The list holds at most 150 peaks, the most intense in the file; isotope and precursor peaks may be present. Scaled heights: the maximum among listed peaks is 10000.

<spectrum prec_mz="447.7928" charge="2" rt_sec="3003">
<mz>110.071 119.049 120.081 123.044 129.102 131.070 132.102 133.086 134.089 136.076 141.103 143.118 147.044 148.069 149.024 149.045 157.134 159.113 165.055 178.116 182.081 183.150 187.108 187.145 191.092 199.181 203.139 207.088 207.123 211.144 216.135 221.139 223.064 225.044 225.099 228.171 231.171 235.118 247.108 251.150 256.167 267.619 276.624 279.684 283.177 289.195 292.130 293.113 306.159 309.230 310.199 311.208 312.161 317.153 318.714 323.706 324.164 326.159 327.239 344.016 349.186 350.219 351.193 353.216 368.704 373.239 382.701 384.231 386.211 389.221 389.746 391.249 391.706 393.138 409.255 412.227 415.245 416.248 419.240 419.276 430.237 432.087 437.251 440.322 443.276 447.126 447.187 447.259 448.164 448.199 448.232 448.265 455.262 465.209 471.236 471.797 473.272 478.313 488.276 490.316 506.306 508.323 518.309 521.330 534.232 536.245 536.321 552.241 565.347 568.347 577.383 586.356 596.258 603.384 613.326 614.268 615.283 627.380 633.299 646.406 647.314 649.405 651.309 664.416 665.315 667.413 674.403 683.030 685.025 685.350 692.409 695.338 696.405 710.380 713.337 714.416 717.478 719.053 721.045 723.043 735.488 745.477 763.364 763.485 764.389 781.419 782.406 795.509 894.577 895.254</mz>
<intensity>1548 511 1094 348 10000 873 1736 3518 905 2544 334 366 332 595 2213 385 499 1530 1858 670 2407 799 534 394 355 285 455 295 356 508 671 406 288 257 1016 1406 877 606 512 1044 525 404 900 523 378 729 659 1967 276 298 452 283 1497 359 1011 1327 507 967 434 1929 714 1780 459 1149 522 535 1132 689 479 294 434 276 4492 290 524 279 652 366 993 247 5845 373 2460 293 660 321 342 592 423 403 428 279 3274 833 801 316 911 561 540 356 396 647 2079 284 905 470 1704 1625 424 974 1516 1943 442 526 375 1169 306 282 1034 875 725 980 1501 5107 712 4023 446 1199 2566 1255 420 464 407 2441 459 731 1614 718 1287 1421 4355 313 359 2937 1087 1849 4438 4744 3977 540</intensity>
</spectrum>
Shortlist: {"VKVLHSVL": "confident"}
Theoretical neutral mass: 893.5698 Da; Error: +1.4 ppm; Bonds covered: 7 of 7; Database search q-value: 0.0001; Taxon: Homo sapiens; Neutral mass: 893.571 Da
Fragment matches: 132.102 is y1+ | 231.171 is y2+ | 455.262 is y4+ | 568.347 is y5+ | 667.413 is y6+ | 795.509 is y7+ | 228.171 is b2+ | 327.239 is b3+ | 440.322 is b4+ | 577.383 is b5+ | 289.195 is b5++ | 664.416 is b6+ | 763.485 is b7+ | 437.251 is y4-H2O+ | 649.405 is y6-H2O+ | 389.746 is y7-NH3++ | 211.144 is b2-NH3+ | 309.230 is b3-H2O+ | 646.406 is b6-H2O+ | 323.706 is b6-H2O++ | 745.477 is b7-H2O+ | 373.239 is b7-H2O++ | 735.488 is a7+ | 894.577 is precursor+ | 350.219 is int(VLH) | 478.313 is int(KVLH) | 110.071 is Imm-H

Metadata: The sample was obtained from Homo sapiens. Sample conditions: material: primary tumor tissue (colon); clinical group: colorectal adenocarcinoma; extract: HLA class I peptides (W6/32 immunoprecipitation). No protease digestion was performed before the peptides were measured. For these measurements the instrument was Orbitrap Ascend.